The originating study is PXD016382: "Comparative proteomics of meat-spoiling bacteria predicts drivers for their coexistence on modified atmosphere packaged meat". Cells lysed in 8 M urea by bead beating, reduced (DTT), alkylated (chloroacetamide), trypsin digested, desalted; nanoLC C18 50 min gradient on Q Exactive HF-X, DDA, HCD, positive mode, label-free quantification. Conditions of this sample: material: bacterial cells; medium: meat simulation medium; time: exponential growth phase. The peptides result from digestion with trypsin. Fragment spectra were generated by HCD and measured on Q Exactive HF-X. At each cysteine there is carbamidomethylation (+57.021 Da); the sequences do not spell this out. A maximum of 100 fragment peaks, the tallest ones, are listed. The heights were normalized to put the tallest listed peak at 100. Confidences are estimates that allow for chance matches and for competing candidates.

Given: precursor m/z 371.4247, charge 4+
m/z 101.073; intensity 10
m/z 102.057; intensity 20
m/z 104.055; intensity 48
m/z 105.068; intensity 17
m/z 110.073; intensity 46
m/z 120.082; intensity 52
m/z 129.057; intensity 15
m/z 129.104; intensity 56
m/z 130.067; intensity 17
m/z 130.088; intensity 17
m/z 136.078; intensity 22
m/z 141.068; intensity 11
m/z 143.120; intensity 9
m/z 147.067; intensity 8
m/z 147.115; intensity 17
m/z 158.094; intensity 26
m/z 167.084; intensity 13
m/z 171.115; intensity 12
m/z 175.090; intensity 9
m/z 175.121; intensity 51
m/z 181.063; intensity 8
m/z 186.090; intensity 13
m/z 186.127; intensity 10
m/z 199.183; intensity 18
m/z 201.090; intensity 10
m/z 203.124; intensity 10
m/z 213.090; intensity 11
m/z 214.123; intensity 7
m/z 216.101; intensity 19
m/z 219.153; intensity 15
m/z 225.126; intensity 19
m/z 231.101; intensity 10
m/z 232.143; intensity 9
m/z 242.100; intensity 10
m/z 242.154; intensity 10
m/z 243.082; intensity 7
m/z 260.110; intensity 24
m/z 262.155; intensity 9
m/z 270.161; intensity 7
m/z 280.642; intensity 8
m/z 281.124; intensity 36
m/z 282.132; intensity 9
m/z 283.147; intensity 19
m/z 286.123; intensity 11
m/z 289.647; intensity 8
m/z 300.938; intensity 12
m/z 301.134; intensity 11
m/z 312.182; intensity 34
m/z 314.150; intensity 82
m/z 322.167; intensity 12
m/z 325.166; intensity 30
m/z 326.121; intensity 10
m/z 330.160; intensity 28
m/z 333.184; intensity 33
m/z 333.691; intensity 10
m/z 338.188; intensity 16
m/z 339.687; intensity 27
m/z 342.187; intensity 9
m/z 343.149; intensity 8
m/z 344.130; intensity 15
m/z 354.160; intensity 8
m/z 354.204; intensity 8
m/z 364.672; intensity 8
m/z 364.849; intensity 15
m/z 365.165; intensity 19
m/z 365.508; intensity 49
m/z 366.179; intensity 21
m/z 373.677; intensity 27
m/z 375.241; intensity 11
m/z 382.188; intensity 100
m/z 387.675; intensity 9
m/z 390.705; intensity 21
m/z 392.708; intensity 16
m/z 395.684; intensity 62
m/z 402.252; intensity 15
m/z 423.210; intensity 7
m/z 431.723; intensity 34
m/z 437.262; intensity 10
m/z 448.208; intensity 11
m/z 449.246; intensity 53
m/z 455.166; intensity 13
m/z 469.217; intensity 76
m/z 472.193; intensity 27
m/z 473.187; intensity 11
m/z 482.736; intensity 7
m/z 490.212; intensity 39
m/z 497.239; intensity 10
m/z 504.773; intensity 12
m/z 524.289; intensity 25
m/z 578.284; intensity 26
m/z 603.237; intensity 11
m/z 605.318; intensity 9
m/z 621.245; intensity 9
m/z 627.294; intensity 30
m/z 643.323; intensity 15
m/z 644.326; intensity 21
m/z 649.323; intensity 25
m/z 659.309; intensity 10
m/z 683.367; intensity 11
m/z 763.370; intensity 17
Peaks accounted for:
y1 +R: 175.12
y2 +H: 312.18
y3 +H: 449.25
y3++: 225.13
y4 +E: 578.28
y4++: 289.65
y5 +A: 649.32
y5++: 325.17
y6 +N: 763.37
y6++: 382.19
y7++ +V: 431.72
y8++ +M: 497.24
b2 +QM: 260.11
b5 +TEM: 621.25
y1-NH3: 158.09
y4-H2O++: 280.64
y6-NH3++: 373.68
y7-NH3++: 423.21
b2-H2O: 242.10
b2-NH3: 243.08
b3-H2O: 343.15
b3-NH3: 344.13
b4-H2O: 472.19
b5-H2O: 603.24
a1: 101.07
imm. E: 102.06
imm. M: 104.06
imm. H: 110.07
Best hit: QMTEMVNAEHHR
Confidence: 0.99
Calculated monoisotopic mass: 1481.6504 Da
Error: +13.0 ppm
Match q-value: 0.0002
Source protein: DAK2 domain-containing protein (RAK27_17205, A0AAW9K3M9)
Location: 219-230
Organism: Carnobacterium maltaromaticum
Precursor neutral mass: 1481.670 Da
Residues the ladder does not order: Q1-M2, T3-E4